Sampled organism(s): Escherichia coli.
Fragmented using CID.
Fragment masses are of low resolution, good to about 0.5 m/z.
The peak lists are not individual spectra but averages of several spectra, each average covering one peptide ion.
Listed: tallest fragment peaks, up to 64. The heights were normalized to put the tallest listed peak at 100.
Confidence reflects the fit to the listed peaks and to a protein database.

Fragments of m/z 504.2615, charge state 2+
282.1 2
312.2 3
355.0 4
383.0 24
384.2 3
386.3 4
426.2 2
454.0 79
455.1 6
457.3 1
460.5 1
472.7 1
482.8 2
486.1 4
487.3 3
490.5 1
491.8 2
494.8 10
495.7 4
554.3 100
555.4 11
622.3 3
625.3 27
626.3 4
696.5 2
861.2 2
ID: Q[Gln->pyro-Glu]EAAAPAPAAK (very high, 99%)
PTMs: cyclisation to pyroglutamate on Q1 | Elemental formula: C44H70N12O15 | Calculated monoisotopic mass: 1006.5084 Da | Bonds covered: 4 of 10 | Taxon: Escherichia coli | Order not fixed by the main ion series: Q1-A3, P6-A7, P8-K11
Assignments: 312.2 (b3); 355.0 (a4); 383.0 (b4); 386.3 (y4); 426.2 (a5); 454.0 (b5); 455.1 (b5 iso1); 494.8 (precursor-H2O++); 554.3 (y6); 555.4 (y6 iso1); 622.3 (b7); 625.3 (y7); 626.3 (y7 iso1)